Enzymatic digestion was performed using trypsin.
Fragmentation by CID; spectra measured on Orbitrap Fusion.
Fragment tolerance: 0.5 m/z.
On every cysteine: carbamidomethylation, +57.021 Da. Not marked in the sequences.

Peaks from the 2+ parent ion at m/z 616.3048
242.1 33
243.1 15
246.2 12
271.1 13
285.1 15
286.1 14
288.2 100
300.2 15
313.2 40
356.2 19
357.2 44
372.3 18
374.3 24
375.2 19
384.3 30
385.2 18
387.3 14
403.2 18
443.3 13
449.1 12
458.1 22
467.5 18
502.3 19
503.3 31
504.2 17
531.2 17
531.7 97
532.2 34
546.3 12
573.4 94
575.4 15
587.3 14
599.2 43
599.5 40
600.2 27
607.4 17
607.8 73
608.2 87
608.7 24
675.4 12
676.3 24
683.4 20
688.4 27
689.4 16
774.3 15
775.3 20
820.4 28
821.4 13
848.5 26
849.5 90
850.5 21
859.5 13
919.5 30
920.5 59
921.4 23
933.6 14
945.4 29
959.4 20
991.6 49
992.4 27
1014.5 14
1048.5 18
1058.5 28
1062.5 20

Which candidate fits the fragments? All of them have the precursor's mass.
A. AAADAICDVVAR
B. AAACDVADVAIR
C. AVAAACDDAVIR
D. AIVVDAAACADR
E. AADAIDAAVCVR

Candidate C. The matched b and y ions number 1 for A, 6 for B, 12 for C, 1 for D and 1 for E.

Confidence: 99%
Fragment assignments:
  242.1 b3
  285.1 a4
  288.2 y2
  313.2 b4
  356.2 a5
  384.3 b5
  387.3 y3
  531.7 y10++
  573.4 y5
  607.4 parent-H2O++
  688.4 y6
  774.3 b8
  848.5 y7
  919.5 y8